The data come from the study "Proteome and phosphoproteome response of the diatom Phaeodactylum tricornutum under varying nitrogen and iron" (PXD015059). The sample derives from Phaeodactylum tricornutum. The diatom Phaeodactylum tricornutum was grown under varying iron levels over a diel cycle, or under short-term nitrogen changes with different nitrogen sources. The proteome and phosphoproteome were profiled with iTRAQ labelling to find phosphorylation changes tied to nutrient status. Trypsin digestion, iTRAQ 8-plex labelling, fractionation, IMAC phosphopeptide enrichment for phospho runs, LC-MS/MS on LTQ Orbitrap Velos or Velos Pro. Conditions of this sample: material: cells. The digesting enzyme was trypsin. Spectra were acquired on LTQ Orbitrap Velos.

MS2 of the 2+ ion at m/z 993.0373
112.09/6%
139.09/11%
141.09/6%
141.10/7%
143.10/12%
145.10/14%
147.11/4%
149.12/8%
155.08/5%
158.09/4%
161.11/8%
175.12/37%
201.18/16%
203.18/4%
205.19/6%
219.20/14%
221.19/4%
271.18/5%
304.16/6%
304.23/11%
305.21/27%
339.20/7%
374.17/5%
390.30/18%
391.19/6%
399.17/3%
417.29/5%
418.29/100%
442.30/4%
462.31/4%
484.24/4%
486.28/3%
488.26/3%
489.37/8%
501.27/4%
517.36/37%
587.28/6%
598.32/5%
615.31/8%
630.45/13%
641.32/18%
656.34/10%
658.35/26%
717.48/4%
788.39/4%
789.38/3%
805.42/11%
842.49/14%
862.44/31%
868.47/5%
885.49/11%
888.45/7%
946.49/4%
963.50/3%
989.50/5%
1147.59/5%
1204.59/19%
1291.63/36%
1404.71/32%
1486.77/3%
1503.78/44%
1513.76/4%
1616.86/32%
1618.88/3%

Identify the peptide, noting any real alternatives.
(itraq8)-IVLSGGTTM(ox)FPGISER
Estimated probability: 0.99

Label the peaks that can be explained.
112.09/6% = imm(R-NH3)
139.09/11% = unassigned
141.09/6% = unassigned
141.10/7% = unassigned
143.10/12% = unassigned
145.10/14% = unassigned
147.11/4% = unassigned
149.12/8% = unassigned
155.08/5% = unassigned
158.09/4% = y_1-NH3
161.11/8% = unassigned
175.12/37% = y_1
201.18/16% = unassigned
203.18/4% = unassigned
205.19/6% = unassigned
219.20/14% = unassigned
221.19/4% = unassigned
271.18/5% = unassigned
304.16/6% = y_2
304.23/11% = unassigned
305.21/27% = intact tag
339.20/7% = unassigned
374.17/5% = y_3-NH3
390.30/18% = a_1
391.19/6% = y_3
399.17/3% = unassigned
417.29/5% = unassigned
418.29/100% = b_1
442.30/4% = unassigned
462.31/4% = unassigned
484.24/4% = internal PGISE
486.28/3% = unassigned
488.26/3% = unassigned
489.37/8% = a_2
501.27/4% = unassigned
517.36/37% = b_2
587.28/6% = unassigned
598.32/5% = unassigned
615.31/8% = unassigned
630.45/13% = b_3
641.32/18% = y_6-NH3
656.34/10% = unassigned
658.35/26% = y_6
717.48/4% = b_4
788.39/4% = y_7-NH3
789.38/3% = unassigned
805.42/11% = y_7
842.49/14% = unassigned
862.44/31% = unassigned
868.47/5% = unassigned
885.49/11% = unassigned
888.45/7% = y_8-CH4SO
946.49/4% = unassigned
963.50/3% = unassigned
989.50/5% = y_9-CH4SO
1147.59/5% = unassigned
1204.59/19% = y_12-CH4SO
1291.63/36% = y_13-CH4SO
1404.71/32% = y_14-CH4SO
1486.77/3% = unassigned
1503.78/44% = y_15-CH4SO
1513.76/4% = unassigned
1616.86/32% = unassigned
1618.88/3% = unassigned

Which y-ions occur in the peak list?
y1, y2, y3, y6 and y7.